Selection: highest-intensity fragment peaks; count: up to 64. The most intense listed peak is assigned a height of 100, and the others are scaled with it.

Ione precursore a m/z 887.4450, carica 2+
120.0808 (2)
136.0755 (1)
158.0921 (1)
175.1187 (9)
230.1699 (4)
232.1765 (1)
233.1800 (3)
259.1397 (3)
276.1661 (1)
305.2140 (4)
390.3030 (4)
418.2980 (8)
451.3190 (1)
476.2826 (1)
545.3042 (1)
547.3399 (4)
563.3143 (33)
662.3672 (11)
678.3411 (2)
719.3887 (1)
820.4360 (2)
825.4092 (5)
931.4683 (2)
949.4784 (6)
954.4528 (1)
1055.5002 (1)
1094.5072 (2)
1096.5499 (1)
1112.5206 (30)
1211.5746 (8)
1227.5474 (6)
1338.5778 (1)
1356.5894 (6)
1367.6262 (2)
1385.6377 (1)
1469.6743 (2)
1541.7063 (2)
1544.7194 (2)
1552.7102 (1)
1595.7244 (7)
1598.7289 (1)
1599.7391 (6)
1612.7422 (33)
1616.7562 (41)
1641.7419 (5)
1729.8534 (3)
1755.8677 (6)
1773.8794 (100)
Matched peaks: 120.08 [imm(F)], 158.09 [y(1)-NH3], 175.12 [y(1)], 259.14 [y(2)-NH3], 276.17 [y(2)], 305.21 [cleaved tag], 390.30 [a(1)], 418.30 [b(1)], 476.28 [y(4)], 545.30 [y(5)-H2O], 547.34 [b(2)], 563.31 [y(5)], 662.37 [b(3)], 678.34 [y(6)], 719.39 [b(4)], 820.44 [b(5)], 825.41 [y(7)], 931.47 [b(6)-H2O], 949.48 [b(6)], 954.45 [y(8)], 1055.50 [y(9)], 1094.51 [y(10)-H2O], 1096.55 [b(7)], 1112.52 [y(10)], 1211.57 [b(8)], 1227.55 [y(11)], 1338.58 [y(12)-H2O], 1356.59 [y(12)], 1367.63 [b(10)-H2O], 1385.64 [b(10)], 1773.88 [precursor]
Peptide matches:
1) [+304.2071]-LEDGTEFDSSLTR | secure
Modifications: a TMTpro tag on the N-terminus; Error: +0.1 ppm; Explained intensity: 68%; Backbone bonds with an ion: 12 of 12; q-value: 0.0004; From protein: peptidylprolyl isomerase (FKBP2, A0A9F3QTA2); Taxon: Python bivittatus; Neutral mass: 1772.875 Da; Order not shown by the fragments: none

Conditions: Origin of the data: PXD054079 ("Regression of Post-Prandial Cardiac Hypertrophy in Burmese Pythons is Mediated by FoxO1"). In terms of species, the sample is from Python bivittatus. Conditions of this sample: material: heart ventricle tissue; mixed: pooled feeding timepoints (TMT multiplex). Proteolytic enzyme: trypsin. The mass spectrometer was Q Exactive HF-X. Fragments with a clear isotope pattern were recalculated as singly charged ions.